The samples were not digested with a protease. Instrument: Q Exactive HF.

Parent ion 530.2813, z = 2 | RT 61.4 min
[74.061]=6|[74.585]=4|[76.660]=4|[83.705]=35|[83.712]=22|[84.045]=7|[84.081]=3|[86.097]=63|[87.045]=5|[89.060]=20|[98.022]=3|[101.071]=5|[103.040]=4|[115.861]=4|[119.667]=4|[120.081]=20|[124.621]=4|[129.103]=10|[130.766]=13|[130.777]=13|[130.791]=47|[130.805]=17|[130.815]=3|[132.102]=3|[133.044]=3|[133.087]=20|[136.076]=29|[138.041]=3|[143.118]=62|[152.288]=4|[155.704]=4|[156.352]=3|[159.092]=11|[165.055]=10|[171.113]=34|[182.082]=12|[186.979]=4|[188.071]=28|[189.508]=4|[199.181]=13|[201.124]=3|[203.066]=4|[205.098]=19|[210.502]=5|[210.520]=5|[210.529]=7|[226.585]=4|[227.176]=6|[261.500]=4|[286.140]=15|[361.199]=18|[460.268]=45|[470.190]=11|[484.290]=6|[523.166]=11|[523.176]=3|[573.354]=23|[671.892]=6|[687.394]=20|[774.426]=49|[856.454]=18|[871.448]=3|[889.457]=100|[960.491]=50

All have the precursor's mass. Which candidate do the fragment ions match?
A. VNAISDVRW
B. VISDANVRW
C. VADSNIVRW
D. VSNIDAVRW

Answer: C
A count of matched b and y ions gives 4 for A, 4 for B, 10 for C and 4 for D.

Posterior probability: 99%
Fragment assignments: 889.457 [y7] | 86.097 [imm L/I] | 143.118 [a2] | 960.491 [y8] | 774.426 [y6] | 460.268 [y3] | 171.113 [b2] | 573.354 [y4] | 687.394 [y5] | 205.098 [y1] | 361.199 [y2] | 286.140 [b3] | 159.092 [imm W] | 470.190 [b5-NH3] | 203.066 [internal-DS] | 871.448 [y7-H2O]